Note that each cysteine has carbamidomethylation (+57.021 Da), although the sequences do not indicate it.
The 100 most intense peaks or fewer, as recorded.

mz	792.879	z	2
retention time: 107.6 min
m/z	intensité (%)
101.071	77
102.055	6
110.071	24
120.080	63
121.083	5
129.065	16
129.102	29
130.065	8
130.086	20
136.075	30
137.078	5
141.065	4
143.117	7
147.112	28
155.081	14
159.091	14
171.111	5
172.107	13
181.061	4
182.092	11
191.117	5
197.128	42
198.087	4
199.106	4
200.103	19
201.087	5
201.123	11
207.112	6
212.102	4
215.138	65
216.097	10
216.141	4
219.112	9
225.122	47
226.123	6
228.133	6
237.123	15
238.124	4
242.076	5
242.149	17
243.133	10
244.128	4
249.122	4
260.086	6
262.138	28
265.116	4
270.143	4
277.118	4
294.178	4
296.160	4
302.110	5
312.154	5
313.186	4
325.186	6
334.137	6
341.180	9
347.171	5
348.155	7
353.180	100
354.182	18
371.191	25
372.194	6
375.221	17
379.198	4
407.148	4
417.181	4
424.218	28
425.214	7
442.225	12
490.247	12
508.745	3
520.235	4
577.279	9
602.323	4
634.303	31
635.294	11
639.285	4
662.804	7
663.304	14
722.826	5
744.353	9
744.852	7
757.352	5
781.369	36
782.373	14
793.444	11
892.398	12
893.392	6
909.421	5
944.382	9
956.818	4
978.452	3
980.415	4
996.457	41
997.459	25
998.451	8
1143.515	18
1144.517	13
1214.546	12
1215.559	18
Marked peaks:
m/z 101.071: imm(Q)
m/z 102.055: a1
m/z 120.080: imm(F)
m/z 121.083: imm(F) M+1
m/z 129.102: y1-H2O
m/z 130.086: y1-NH3
m/z 147.112: y1
m/z 172.107: QA-CO internal
m/z 191.117: AF-CO internal
m/z 198.087: SQ-H2O internal
m/z 200.103: QA internal
m/z 215.138: a2
m/z 216.097: SQ internal
m/z 216.141: a2 M+1
m/z 219.112: AF internal
m/z 225.122: b2-H2O
m/z 242.076: GSD-H2O internal
m/z 242.149: LQ internal
m/z 243.133: b2
m/z 244.128: y2-H2O
m/z 260.086: GSD internal
m/z 262.138: y2
m/z 313.186: LQA internal
m/z 347.171: QAF internal
m/z 353.180: b3-H2O
m/z 354.182: b3-H2O M+1
m/z 371.191: b3
m/z 372.194: b3 M+1
m/z 375.221: y3
m/z 424.218: b4-H2O
m/z 442.225: b4
m/z 490.247: y4
m/z 577.279: y5
m/z 634.303: y6
m/z 662.804: y12-H2O^2
m/z 663.304: y12-NH3^2
m/z 781.369: y7
m/z 782.373: y7 M+1
m/z 892.398: y8-NH3
m/z 909.421: y8
m/z 978.452: y9-H2O
m/z 996.457: y9
m/z 997.459: y9 M+1
m/z 1143.515: y10
m/z 1144.517: y10 M+1
m/z 1214.546: y11
m/z 1215.559: y11 M+1
Match: ELQAFSQFGSDLDK (0.99)
Calculated monoisotopic mass: 1583.7468 Da; Intensity explained: 70%; Bonds covered: 12 of 13; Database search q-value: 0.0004; Precursor neutral mass: 1583.743 Da; Order taken from the database: E1-L2

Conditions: The sample was digested using trypsin. Spectra from Q Exactive, fragmentation method HCD.